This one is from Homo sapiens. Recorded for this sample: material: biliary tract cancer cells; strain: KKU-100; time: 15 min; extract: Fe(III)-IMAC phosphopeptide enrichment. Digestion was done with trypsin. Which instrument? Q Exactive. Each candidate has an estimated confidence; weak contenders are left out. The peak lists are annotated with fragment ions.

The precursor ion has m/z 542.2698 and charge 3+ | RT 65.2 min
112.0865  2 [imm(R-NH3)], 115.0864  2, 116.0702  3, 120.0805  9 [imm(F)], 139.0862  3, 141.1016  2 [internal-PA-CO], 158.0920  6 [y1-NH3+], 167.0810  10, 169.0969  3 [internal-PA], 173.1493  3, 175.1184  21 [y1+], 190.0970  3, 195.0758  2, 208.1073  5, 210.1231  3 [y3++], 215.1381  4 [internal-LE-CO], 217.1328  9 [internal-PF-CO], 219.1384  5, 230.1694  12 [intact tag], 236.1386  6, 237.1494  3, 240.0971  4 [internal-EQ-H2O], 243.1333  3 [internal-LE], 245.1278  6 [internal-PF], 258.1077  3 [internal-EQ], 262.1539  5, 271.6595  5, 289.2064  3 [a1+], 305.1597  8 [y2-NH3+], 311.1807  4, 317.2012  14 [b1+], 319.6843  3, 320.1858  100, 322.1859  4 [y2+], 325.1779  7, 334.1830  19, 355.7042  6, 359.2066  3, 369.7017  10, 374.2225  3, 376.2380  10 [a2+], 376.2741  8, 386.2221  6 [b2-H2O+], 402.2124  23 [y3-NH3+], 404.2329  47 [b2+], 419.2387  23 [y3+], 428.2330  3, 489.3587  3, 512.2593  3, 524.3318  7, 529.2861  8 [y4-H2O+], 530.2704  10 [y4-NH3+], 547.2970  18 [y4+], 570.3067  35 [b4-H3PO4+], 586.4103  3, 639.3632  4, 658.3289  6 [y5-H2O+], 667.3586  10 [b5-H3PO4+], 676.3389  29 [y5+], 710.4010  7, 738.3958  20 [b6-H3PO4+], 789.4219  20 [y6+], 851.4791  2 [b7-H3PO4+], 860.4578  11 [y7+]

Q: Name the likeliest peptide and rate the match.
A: (+229.16)-SSPS(+79.97)PALEQPFR
Probability correct: 98%

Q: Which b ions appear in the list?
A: b1 and b2.